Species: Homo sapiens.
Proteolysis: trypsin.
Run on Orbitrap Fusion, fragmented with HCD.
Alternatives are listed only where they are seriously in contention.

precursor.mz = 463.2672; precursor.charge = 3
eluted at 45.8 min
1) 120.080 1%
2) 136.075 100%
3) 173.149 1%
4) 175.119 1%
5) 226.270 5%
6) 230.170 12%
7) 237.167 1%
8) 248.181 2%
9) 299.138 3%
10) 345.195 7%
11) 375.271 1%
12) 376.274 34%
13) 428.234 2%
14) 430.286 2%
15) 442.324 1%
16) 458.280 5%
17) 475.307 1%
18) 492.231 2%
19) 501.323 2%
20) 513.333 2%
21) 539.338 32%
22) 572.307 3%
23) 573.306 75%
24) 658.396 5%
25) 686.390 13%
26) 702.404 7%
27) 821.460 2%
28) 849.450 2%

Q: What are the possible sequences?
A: [TMT6plex]-DLDIYYK[TMT6plex] (prob. 0.98)

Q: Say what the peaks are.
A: {"imm Y": 136.075, "tag ion": 230.170, "b1": 345.195, "y1": 376.274, "a2": 430.286, "b2": 458.280, "y2": 539.338, "b3": 573.306, "a4": 658.396, "b4": 686.390, "y3": 702.404, "a5": 821.460, "b5": 849.450}

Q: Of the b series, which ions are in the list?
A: b1, b2, b3, b4 and b5.

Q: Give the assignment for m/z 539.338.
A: The ion y2 gives the peak at m/z 539.338; it corresponds to the last 2 residues (YK), charge 1+.

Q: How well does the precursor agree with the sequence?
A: Compared with the calculated m/z (463.2673), the error amounts to -0.2 ppm.

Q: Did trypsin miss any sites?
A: None present.